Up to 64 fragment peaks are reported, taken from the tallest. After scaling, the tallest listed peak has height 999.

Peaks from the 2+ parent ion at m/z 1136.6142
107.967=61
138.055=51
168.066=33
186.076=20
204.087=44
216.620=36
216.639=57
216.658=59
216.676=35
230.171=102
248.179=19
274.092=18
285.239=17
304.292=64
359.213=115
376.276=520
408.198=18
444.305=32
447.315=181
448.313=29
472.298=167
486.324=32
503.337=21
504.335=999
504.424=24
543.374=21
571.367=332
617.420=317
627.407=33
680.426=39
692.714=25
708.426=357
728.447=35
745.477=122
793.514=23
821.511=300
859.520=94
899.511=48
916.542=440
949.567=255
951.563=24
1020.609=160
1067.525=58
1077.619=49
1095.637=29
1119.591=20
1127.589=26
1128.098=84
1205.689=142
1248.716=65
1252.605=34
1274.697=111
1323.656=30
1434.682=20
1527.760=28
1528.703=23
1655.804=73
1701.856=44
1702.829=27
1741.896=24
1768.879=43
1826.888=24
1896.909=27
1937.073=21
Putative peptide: (tmt)-EIVHIQAGQC(triox)GNQIGAK(tmt)
Confidence: 45%
Other possibilities: (tmt)-EIVHLQAGQC(triox)GNQIGAK(tmt) (confidence 45%)
The I/L forms fit the peaks equally well.
Measured neutral mass: 2271.214 Da
Assigned peaks (best match):
230.171	whole tag
359.213	b1
376.276	y1
444.305	a2
447.315	y2
472.298	b2
486.324	y3-H2O
504.335	y3
543.374	a3
571.367	b3
617.420	y4
680.426	a4
708.426	b4
728.447	y5-NH3
745.477	y5
793.514	a5
821.511	b5
859.520	y6
899.511	y7-NH3
916.542	y7
949.567	b6
1020.609	b7
1067.525	y8
1077.619	b8
1128.098	p-NH3^2
1205.689	b9
1252.605	y10
1323.656	y11
1434.682	y12-NH3
1655.804	b13
1701.856	y14
1768.879	b14

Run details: The sample was taken from Rattus norvegicus. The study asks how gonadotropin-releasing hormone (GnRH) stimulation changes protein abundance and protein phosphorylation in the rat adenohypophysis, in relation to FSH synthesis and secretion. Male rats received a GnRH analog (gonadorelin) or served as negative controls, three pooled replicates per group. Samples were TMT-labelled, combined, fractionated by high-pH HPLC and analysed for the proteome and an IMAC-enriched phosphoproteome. Experimental condition: material: adenohypophysis; multiplexed conditions: negative control and GnRH (gonadorelin) treated. Peptides were produced with trypsin as the protease. Instrument used: Q Exactive HF. Fragmentation used: HCD.